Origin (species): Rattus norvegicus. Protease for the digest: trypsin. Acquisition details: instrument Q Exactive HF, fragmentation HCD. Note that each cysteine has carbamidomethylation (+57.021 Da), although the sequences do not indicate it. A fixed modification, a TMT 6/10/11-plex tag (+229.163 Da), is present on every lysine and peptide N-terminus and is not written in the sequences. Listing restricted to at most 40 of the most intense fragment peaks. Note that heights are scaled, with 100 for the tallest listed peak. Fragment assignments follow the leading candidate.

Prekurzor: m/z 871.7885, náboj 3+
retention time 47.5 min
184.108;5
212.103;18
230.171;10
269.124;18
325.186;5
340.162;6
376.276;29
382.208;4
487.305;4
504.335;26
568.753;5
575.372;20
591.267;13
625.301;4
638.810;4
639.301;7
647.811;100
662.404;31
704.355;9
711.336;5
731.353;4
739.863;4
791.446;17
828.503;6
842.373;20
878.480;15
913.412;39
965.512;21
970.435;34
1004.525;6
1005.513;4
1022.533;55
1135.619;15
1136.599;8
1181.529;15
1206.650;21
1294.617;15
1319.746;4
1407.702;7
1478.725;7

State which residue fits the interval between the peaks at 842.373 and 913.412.
A residue mass of 71.037, that of alanine (A), matches the observed gap of 71.039.

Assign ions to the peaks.
1022.53 is y8, 913.41 is b6, 970.44 is b7, 662.40 is y4, 376.28 is y1, 504.34 is y2, 1206.65 is y10, 965.51 is y7, 842.37 is b5, 575.37 is y3, 212.10 is PN internal, 269.12 is GPN internal, 791.45 is y5, 1135.62 is y9, 878.48 is y6, 1181.53 is b9, 1294.62 is b10, 230.17 is tag ion, 1407.70 is b11, 1478.73 is b12, 1004.53 is y8-H2O, 340.16 is AGPN internal, 184.11 is PN-CO internal, 325.19 is PNL internal, 711.34 is b4, 382.21 is GPNL internal, 1005.51 is y8-NH3, 1319.75 is y11, 487.31 is y2-NH3

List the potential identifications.
SFCSMAGPNLIAIGSSESAQK
Conf.: 0.99

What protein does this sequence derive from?
N(G),N(G)-dimethylarginine dimethylaminohydrolase 1 (Ddah1, O08557), residues 176 to 196.

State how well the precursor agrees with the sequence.
The computed m/z is 871.7854; the error is therefore +3.5 ppm.